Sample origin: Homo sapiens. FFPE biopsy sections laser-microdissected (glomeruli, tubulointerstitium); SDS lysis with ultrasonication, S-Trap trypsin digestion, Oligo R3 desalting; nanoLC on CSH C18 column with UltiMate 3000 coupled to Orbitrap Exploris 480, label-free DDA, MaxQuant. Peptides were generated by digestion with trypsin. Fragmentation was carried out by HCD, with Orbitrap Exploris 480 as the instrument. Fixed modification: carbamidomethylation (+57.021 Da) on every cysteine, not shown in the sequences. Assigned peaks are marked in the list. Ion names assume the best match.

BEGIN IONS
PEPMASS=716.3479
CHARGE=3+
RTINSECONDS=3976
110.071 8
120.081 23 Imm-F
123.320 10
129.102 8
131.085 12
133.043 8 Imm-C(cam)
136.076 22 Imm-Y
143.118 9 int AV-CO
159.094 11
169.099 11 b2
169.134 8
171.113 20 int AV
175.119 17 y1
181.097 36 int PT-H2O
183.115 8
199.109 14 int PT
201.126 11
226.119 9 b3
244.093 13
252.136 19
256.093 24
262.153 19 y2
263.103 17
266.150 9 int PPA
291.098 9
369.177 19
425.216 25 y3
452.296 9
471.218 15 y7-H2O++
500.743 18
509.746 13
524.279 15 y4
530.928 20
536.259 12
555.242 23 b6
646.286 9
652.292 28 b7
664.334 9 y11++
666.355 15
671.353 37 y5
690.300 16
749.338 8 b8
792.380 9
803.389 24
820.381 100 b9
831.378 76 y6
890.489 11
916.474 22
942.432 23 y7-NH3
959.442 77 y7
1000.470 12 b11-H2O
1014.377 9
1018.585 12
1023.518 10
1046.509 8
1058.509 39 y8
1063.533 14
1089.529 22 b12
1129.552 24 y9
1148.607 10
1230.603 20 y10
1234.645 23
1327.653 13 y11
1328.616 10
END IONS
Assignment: APGAEEPPAPTAVQCFVYSR - almost certain
Mods: only the fixed ones; Formula: C95H143N25O30S; Error: +3.0 ppm; Share of listed intensity explained: 63%; Bond coverage: 16 of 19; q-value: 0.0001; Source protein: Gamma-glutamylaminecyclotransferase (GGACT, Q9BVM4); Location: 102-121; Species: Homo sapiens; Measured neutral mass: 2146.022 Da